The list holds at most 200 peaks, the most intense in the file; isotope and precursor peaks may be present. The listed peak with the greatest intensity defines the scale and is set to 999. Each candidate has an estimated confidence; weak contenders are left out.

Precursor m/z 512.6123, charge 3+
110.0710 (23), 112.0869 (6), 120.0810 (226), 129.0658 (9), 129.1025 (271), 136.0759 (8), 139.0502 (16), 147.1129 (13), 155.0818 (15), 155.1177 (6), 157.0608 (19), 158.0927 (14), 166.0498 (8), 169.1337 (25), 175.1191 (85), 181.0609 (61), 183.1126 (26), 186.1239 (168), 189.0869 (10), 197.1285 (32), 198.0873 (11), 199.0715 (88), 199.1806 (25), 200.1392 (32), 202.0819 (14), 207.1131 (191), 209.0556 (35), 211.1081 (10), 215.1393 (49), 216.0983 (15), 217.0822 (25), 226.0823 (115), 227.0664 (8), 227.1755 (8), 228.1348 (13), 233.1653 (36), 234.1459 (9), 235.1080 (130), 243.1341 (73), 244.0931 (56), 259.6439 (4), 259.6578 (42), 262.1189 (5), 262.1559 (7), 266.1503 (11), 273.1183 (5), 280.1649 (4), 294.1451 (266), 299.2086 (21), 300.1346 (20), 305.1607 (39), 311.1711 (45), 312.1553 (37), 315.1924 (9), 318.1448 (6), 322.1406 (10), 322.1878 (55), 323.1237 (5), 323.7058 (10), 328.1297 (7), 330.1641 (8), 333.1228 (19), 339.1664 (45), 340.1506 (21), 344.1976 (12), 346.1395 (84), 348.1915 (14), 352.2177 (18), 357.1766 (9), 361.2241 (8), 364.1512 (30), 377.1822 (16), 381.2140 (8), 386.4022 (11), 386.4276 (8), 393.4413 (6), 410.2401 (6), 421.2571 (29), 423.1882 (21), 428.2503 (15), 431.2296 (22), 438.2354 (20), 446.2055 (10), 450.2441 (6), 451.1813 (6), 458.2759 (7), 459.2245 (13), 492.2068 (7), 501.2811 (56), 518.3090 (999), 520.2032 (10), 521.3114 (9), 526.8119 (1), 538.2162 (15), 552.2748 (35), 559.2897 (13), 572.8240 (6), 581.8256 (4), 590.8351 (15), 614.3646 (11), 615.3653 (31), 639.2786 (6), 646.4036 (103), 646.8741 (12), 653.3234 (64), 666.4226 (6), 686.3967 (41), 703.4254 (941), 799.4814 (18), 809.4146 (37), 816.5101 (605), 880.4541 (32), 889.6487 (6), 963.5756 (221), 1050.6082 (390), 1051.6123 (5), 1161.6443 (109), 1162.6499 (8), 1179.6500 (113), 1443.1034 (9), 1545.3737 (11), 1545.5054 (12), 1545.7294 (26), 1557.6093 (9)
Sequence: ENLESFLGKPVFR, probability 0.99
PTMs: none | Theoretical neutral mass: 1534.8144 Da | Error: +0.5 ppm | Cleavages seen: 11 of 12 | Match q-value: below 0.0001 | Neutral mass: 1534.815 Da | Order not shown by the fragments: E1-N2
Fragment annotation:
immonium R-NH3: 112.0869
immonium F: 120.0810
y1-NH3: 158.0927
int. PV-CO: 169.1337
y1: 175.1191
int. GK: 186.1239
int. ES-CO: 189.0869
int. PV: 197.1285
int. ES-H2O: 199.0715
int. NL-CO: 200.1392
int. SF-CO: 207.1131
int. LE-CO: 215.1393
a2: 216.0983
int. ES: 217.0822
b2-H2O: 226.0823
b2-NH3: 227.0664
int. NL: 228.1348
int. SF: 235.1080
int. LE: 243.1341
b2: 244.0931
y4 2+: 259.6578
int. LGK: 299.2086
y2-NH3: 305.1607
int. LES-H2O: 312.1553
y5-NH3 2+: 315.1924
y2: 322.1878
y5 2+: 323.7058
int. LES: 330.1641
b3-H2O: 339.1664
b3-NH3: 340.1506
int. PVF: 344.1976
int. ESF-H2O: 346.1395
int. SFL: 348.1915
y6 2+: 352.2177
b3: 357.1766
int. ESF: 364.1512
y3: 421.2571
y4-NH3: 501.2811
y4: 518.3090
y5: 646.4036
y11 2+: 646.8741
y6-NH3: 686.3967
y6: 703.4254
y7-NH3: 799.4814
y7: 816.5101
y8: 963.5756
y9: 1050.6082
y9 13C: 1051.6123
y10-H2O: 1161.6443
y10-H2O 13C: 1162.6499
y10: 1179.6500
Another precursor seems to contribute: LLSNMVAGVTNGFSK, charge 3, m/z 513.27; its peaks: y1 147.1129, b2 227.1755, y2 234.1459, y3 381.2140, b4 428.2503, y4 438.2354, y5 552.2748, b5 559.2897, y6 653.3234, y8 809.4146, y9 880.4541

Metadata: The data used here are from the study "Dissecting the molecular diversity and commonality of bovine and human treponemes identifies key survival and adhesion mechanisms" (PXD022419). The digesting enzyme was trypsin. Source instrument: Q Exactive.